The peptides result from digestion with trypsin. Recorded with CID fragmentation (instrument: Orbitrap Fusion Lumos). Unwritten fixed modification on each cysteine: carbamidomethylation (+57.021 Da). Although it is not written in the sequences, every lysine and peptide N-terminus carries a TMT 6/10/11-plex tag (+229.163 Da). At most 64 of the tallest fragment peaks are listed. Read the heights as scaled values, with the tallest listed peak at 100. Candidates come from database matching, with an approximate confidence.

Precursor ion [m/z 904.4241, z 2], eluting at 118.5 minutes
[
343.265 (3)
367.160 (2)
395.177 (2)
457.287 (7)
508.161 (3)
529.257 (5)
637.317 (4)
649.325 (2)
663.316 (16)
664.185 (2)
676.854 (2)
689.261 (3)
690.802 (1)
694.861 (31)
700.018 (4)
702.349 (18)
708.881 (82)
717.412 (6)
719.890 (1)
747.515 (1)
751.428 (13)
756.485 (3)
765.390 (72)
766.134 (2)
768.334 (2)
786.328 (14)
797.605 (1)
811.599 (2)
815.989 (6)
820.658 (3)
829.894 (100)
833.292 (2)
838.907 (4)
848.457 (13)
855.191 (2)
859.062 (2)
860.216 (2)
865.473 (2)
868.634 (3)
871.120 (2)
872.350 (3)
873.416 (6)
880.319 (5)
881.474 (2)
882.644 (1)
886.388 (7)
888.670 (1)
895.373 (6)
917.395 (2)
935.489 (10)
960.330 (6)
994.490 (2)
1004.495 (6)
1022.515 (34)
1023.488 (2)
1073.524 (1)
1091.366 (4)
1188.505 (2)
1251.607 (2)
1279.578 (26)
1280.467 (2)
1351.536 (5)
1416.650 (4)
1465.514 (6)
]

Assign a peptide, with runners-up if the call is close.
INPYMSSPCHIEM (99%)

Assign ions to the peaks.
343.27 (b1), 457.29 (b2), 529.26 (y4), 689.26 (y5), 717.41 (b4), 765.39 (b11++), 768.33 (y6-H2O), 786.33 (y6), 829.89 (b12++), 848.46 (b5), 935.49 (b6), 1004.50 (b7-H2O), 1022.52 (b7), 1251.61 (a9), 1279.58 (b9), 1351.54 (y11), 1416.65 (b10)